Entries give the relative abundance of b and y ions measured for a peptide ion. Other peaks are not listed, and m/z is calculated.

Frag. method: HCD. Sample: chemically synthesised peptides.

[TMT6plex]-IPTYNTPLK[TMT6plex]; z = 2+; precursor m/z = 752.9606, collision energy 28
343.254 100 b1
376.276 12 y1
440.307 1 b2
541.355 2 b3
581.837 8 y8 2+
586.413 19 y3
687.460 4 y4
704.418 1 b4
801.503 3 y5
818.461 1 b5
919.509 2 b6
964.567 1 y6
1162.667 15 y8

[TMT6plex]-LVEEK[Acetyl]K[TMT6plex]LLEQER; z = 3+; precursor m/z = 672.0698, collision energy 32
175.119 100 y1
304.162 7 y2
343.254 51 b1
432.220 47 y3
442.323 22 b2
561.263 12 y4
571.365 23 b3
572.848 8 y7 2+
614.389 76 b6 2+
657.901 61 y8 2+
670.931 81 b7 2+
674.347 19 y5
700.408 26 b4
722.422 35 y9 2+
727.473 58 b8 2+
786.943 29 y10 2+
787.431 39 y6
791.995 69 b9 2+
836.478 52 y11 2+
856.024 29 b10 2+
920.545 83 b11 2+

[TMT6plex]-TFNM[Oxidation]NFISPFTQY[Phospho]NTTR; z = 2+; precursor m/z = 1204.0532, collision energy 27
175.119 36 y1
276.167 13 y2
331.218 51 b1
377.214 21 y3
478.286 40 b2
491.257 17 y4
592.329 46 b3
734.287 24 y5
739.365 20 b4
853.408 17 b5
862.345 11 y6
963.393 30 y7
1000.476 40 b6
1110.462 9 y8
1113.560 94 b7
1200.592 66 b8
1207.514 96 y9
1294.546 100 y10
1407.630 22 y11
1444.713 9 b10
1554.699 12 y12

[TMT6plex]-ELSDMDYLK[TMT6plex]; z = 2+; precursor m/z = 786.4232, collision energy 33
359.213 59 b1
376.276 63 y1
472.297 30 b2
489.360 22 y2
559.329 13 b3
652.423 85 y3
674.356 74 b4
767.450 18 y4
805.396 11 b5
898.491 57 y5
920.423 100 b6
1013.518 15 y6
1083.487 35 b7
1100.550 32 y7
1196.571 26 b8
1213.634 33 y8

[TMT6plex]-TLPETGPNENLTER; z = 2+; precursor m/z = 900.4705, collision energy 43
175.119 31 y1
304.162 3 y2
331.218 100 b1
405.209 6 y3
444.302 42 b2
518.293 5 y4
632.336 16 y5
670.397 11 b4
761.379 5 y6
771.445 5 b5
828.466 9 b6
972.474 5 y8
1029.496 7 y9
1130.544 11 y10
1259.586 4 y11
1356.639 22 y12
1469.723 3 y13

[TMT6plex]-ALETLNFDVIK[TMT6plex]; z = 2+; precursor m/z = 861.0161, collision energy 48
301.207 100 b1
376.276 43 y1
414.291 48 b2
489.360 18 y2
543.334 66 b3
588.428 13 y3
644.382 37 b4
703.455 3 y4
757.466 11 b5
850.524 2 y5
871.509 11 b6
964.567 2 y6
1018.577 2 b7
1133.604 8 b8

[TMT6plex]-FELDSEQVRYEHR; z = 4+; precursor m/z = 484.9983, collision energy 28
175.119 10 y1
312.178 15 y2
377.239 20 b1
380.696 4 y5 2+
401.867 4 y9 3+
430.230 12 y6 2+
440.209 2 y10 3+
494.260 42 y7 2+
506.281 100 b2
602.297 82 y9 2+
604.284 2 y4
619.365 24 b3
659.810 76 y10 2+
716.352 6 y11 2+
734.392 13 b4
821.424 2 b5

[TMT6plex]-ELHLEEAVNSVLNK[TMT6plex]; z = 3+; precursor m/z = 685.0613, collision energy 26
302.205 2 y3 2+
305.182 3 b3 2+
361.724 3 b4 2+
376.276 11 y1
426.245 12 b5 2+
452.277 2 y6 2+
472.297 1 b2
490.319 45 y2
490.766 32 b6 2+
526.285 100 b7 2+
575.819 41 b8 2+
603.403 75 y3
609.356 6 b3
632.840 40 b9 2+
676.356 44 b10 2+
702.471 19 y4
722.440 4 b4
725.891 8 b11 2+
782.433 11 b12 2+
789.503 19 y5
839.454 3 b13 2+
851.482 3 b5
903.546 32 y6
980.525 4 b6
1002.615 6 y7
1051.562 6 b7
1073.652 2 y8
1150.631 7 b8
1202.694 2 y9
1264.673 1 b9

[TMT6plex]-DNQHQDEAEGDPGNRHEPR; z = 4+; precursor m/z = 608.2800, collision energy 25
272.172 11 y2
362.682 2 b4 2+
426.712 6 b5 2+
481.749 100 y8 2+
484.225 3 b6 2+
548.746 6 b7 2+
567.774 2 y10 2+
584.265 4 b8 2+
587.299 3 b3
648.786 4 b9 2+
667.813 2 y12 2+
677.297 2 b10 2+
720.316 9 b17 3+
724.358 3 b4
732.335 2 y13 2+
734.811 73 b11 2+
789.848 5 y14 2+
853.878 3 y15 2+